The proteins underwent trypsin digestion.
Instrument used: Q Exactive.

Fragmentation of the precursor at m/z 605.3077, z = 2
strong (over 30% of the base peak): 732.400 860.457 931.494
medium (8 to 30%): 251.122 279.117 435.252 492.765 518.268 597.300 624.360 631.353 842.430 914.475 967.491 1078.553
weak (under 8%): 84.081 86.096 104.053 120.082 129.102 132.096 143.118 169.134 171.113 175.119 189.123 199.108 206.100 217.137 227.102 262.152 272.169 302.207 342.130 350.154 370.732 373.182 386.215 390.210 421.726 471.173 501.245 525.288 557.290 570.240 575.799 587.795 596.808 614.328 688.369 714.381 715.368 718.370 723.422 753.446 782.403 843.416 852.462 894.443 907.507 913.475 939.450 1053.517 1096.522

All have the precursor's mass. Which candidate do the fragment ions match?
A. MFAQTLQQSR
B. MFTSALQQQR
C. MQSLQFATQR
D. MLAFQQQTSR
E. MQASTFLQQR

Choice A, MFAQTLQQSR.

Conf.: 99%
What each peak is: 931.494 y8 | 732.400 y6 | 860.457 y7 | 631.353 y5 | 251.122 a2 | 518.268 y4 | 914.475 y8-NH3 | 279.117 b2 | 390.210 y3 | 421.726 y7-H2O++ | 86.096 imm L/I | 350.154 b3 | 501.245 y4-NH3 | 175.119 y1 | 715.368 y6-NH3 | 120.082 imm F | 262.152 y2 | 373.182 y3-NH3 | 614.328 y5-NH3 | 104.053 imm M